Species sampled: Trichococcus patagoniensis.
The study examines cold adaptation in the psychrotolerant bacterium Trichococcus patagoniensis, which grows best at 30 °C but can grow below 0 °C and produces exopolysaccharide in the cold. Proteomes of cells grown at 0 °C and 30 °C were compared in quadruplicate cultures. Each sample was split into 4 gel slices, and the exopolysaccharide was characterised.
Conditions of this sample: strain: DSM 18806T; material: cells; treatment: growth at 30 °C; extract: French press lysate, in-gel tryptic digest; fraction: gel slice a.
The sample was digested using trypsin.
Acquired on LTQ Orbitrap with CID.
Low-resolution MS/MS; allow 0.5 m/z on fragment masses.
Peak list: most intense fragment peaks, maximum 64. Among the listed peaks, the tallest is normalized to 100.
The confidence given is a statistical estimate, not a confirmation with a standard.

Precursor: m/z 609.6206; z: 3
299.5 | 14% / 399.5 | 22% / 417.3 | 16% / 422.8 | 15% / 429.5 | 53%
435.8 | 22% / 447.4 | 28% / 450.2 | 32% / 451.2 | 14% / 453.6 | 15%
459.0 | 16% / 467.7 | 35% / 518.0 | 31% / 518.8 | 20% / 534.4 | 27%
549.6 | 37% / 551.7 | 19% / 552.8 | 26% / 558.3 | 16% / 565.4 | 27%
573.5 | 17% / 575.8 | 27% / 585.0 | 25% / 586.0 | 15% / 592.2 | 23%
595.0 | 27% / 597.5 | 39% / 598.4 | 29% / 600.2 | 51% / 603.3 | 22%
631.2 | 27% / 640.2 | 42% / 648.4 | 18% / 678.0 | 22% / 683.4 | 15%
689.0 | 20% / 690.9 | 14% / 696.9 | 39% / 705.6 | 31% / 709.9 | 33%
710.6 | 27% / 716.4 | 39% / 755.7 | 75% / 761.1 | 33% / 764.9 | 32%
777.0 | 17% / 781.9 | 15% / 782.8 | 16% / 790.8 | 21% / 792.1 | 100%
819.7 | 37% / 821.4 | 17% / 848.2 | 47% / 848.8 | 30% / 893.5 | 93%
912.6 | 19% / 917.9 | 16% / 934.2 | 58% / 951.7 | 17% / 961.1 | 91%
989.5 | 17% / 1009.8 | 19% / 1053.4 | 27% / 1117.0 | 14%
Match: MNFKDQGITDEMLER 99%
PTMs: none
Theoretical neutral mass: 1825.8339 Da
Share of listed intensity explained: 24%
Protein match: Aldehyde-alcohol dehydrogenase (C8U37_1337, A0A2T5I843)
Protein's organism: Trichococcus patagoniensis
Stretches of unproven order: N2-G7, L13-R15
Assignments: y3 417.3, y6 792.1, y7^2 447.4, y14^2 848.2, b7 821.4, b8 934.2, b8^2 467.7, b9^2 518.0, b10^2 575.8, b11^2 640.2, b12^2 705.6, b11-H2O^2 631.2